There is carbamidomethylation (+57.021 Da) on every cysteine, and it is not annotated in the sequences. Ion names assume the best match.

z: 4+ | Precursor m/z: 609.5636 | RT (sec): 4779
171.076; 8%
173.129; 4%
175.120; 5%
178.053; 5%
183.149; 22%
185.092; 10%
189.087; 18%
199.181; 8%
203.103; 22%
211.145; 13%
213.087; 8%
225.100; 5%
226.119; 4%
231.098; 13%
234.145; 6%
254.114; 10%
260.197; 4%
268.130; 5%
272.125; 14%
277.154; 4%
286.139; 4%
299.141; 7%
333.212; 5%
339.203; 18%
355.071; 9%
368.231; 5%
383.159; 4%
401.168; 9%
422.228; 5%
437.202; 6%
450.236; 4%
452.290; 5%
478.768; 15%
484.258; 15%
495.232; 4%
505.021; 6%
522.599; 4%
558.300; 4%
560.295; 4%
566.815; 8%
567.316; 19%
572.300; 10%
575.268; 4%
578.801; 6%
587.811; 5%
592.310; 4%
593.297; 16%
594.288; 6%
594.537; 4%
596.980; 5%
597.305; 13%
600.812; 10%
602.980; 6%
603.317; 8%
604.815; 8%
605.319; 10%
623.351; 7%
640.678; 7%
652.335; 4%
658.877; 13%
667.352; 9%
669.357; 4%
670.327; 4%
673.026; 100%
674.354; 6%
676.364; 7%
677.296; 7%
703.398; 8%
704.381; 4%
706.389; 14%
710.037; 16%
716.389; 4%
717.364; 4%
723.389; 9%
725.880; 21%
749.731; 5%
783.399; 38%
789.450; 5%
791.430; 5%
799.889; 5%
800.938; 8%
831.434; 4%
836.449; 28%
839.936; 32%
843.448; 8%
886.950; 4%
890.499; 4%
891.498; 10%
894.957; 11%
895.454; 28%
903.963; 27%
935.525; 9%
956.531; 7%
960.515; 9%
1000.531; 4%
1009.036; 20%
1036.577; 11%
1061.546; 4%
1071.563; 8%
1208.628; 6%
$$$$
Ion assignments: 171.076 -> b2-H2O | 183.149 -> internal PI-CO | 185.092 -> internal TT-H2O | 189.087 -> b2 | 203.103 -> internal TT | 211.145 -> internal PI | 213.087 -> internal TE-H2O | 231.098 -> internal TE | 272.125 -> b3-H2O | 339.203 -> internal PIQ | 401.168 -> b4-H2O | 422.228 -> y7++ | 437.202 -> y4 | 452.290 -> internal PIQL | 478.768 -> y8++ | 484.258 -> y12+++ | 495.232 -> internal N[Deamidated]NKH | 522.599 -> y13+++ | 560.295 -> y14+++ | 567.316 -> internal PIQLN[Deamidated] | 593.297 -> y5 | 602.980 -> y15+++ | 603.317 -> y15+++ iso1 | 604.815 -> y10++ | 605.319 -> b11-H2O++ | 640.678 -> y16+++ | 673.026 -> y17+++ | 706.389 -> y6 | 717.364 -> y12-NH3++ | 725.880 -> y12++ | 749.731 -> y19+++ | 783.399 -> y13++ | 831.434 -> y14-NH3++ | 839.936 -> y14++ | 843.448 -> y7 | 894.957 -> y15-H2O++ | 895.454 -> y15-NH3++ | 903.963 -> y15++ | 956.531 -> y8 | 960.515 -> y16++ | 1000.531 -> y17-NH3++ | 1009.036 -> y17++ | 1071.563 -> y9 | 1208.628 -> y10
Suggested sequence: STTEPIQLN[Deamidated]NKHDLHLRPGTY - probable, 95%
PTMs: deamidation on N9; Molecular formula: C106H167N31O35; Theoretical neutral mass: 2434.2241 Da; Mass error: +0.5 ppm; Bond coverage: 14 of 20; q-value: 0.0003

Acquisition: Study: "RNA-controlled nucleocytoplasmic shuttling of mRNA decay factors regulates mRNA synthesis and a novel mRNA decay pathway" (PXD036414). Species sampled: Saccharomyces cerevisiae. The sample: treatment: anti-FLAG pull-down (bait Xrn1-FLAG); extract: SDS-PAGE in-gel tryptic digest. Digested with trypsin. Precursors were fragmented using HCD; instrument: Q Exactive.